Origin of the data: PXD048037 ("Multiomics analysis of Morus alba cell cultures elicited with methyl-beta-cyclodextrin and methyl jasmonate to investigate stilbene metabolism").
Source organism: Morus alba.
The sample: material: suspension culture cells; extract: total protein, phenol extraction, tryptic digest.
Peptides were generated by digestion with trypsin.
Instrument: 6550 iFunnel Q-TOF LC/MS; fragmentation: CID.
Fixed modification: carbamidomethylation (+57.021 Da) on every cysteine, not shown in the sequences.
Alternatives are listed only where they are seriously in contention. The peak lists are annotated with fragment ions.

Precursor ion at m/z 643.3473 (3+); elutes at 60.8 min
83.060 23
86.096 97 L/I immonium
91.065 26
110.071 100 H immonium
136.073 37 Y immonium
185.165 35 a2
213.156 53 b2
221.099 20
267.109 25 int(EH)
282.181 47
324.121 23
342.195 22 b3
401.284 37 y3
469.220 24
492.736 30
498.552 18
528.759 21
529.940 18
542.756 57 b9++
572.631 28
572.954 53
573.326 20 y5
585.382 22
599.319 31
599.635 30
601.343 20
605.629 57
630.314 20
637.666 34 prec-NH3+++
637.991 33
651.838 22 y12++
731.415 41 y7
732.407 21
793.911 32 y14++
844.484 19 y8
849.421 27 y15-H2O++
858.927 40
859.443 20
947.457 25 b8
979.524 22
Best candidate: IVEHFGYTHLSAGDLLR
Confidence: good
PTMs: none
Molecular formula: C88H134N24O25
Error: +12.9 ppm
Cleavages seen: 8 of 16
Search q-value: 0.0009
Peptide ends: one end was not made by the enzyme